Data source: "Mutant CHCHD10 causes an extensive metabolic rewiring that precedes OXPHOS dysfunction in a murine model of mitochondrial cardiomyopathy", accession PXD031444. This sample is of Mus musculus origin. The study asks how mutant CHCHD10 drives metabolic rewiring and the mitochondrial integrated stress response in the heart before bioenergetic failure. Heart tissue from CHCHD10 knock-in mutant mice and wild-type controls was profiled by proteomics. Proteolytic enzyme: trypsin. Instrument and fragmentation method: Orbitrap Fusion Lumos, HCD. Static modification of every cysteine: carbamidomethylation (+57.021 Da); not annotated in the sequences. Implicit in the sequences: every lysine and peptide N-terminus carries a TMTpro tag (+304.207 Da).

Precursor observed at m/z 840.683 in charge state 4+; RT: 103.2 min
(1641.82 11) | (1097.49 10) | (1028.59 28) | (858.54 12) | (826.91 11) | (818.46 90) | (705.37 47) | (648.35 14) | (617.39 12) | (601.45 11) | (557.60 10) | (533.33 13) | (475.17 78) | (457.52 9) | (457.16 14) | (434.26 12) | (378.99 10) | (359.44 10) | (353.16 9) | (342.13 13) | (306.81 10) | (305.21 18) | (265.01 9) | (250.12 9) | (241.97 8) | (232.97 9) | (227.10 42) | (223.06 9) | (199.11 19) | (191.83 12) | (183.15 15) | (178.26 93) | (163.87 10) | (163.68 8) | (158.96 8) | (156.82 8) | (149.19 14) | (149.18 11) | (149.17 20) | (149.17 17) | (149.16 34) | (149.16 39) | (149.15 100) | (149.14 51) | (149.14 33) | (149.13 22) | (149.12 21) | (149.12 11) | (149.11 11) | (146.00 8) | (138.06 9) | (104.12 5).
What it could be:
1. EVN(+0.98)GLPIMESNYFDPSKIQLPEDD 0.90
Molecular formula: C137[13C]14H233N29[15N]4O50S | Calculated mass: 3358.6776 Da | Protein: NADH dehydrogenase [ubiquinone] 1 beta subcomplex subunit 11, mitochondrial (Ndufb11, O09111) | Residues: 128-151 | Organism: Mus musculus | Measured neutral mass: 3358.703 Da
Ion assignments: 475.17 [y4]; 434.26 [b1 +E]; 533.33 [b2 +V]; 648.35 [b3 +N(+0.98)]; 705.37 [b4 +G]; 818.46 [b5 +L]; 1028.59 [b7 +PI]; 457.16 [y4-H2O]; 342.13 [PED internal]; 617.39 [PSK internal]; 858.54 [PSKIQ internal]; 305.21 [tag ion]